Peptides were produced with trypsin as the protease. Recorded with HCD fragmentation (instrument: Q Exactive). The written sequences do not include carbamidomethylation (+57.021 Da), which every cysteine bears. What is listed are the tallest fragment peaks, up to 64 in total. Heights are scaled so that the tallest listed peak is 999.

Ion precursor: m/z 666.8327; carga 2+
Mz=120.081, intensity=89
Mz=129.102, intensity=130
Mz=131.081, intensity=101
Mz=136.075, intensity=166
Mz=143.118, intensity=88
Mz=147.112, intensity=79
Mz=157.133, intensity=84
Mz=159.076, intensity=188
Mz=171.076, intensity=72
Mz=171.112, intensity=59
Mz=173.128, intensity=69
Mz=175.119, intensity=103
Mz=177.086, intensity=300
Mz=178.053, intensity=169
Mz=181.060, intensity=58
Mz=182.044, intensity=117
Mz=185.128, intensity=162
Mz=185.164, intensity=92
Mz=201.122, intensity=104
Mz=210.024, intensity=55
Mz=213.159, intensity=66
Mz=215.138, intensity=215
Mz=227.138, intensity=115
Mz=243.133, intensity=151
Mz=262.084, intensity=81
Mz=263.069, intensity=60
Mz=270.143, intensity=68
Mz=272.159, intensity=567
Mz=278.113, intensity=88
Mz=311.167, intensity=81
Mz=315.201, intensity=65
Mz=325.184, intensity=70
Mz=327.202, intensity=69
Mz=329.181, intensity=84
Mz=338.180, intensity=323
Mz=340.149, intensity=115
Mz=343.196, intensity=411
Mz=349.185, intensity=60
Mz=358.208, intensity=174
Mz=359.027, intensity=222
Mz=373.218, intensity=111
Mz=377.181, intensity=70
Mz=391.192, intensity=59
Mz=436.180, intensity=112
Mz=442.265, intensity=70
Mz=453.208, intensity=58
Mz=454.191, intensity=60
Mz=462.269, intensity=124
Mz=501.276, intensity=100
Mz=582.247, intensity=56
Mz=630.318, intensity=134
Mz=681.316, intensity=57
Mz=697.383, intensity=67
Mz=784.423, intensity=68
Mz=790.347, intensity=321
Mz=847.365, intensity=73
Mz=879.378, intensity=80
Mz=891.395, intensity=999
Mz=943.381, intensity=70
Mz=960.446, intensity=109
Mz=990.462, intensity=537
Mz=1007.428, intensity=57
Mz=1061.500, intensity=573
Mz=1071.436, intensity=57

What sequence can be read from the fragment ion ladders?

A precursor at m/z 666.8327 with charge 2+ means a neutral mass of 1331.651 Da.

y series from the C-terminal end, starting value H2O + H+ (19.018):
y1 175.119: +156.101 = R
y3 373.218: +198.099 = a gap that fits P + T (order open)
y4 501.276: +128.058 = Q
y5 630.318: +129.042 = E
y6 790.347: +160.029 = C(+57.02)
y7 891.395: +101.048 = T
y8 990.462: +99.067 = V
Whole peptide (MH+) minus the last y ion: 342.20 = a gap that fits R + W (order open)

Reading from the N-terminal end, the b series starts at a proton (1.007):
b2 159.076: +158.069 = a gap that fits A + S, or G + T (order open)
b3 272.159: +113.083 = L/I
b4 343.196: +71.037 = A
b5 442.265: +99.069 = V
b 960.446: +518.181 = a gap, not read here
Delta mass, final b ion to full peptide (MH+ minus water): 354.20 = a gap, not read here

These singly charged ions give only part of the sequence: [gap 158.069]LAVTCEQ[gap 198.099]R. Any L could be I.

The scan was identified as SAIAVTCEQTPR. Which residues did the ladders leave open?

- SA: calculated 158.069, observed 158.069
- TP: calculated 198.100, observed 198.099
The peptide's calculated mass is 1331.650 Da.

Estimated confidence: confident, 99%
Peak annotations:
175.12: y1
373.22: y3
501.28: y4
630.32: y5
790.35: y6
891.40: y7
990.46: y8
159.08: b2
272.16: b3
343.20: b4
442.27: b5
960.45: b9
325.18: b4-H2O
131.08: a2
315.20: a4
143.12: internal AV-CO
157.13: internal AI-CO
171.11: internal AV
173.13: internal VT-CO
185.13: internal AI
201.12: internal VT
Likely also present: NM(+15.99)QDM(+15.99)VEDYR/2 at m/z 666.76, with b2 262.08, y2 338.18, y3 453.21, y4 582.25, y5 681.32, y7 943.38, y8 1071.44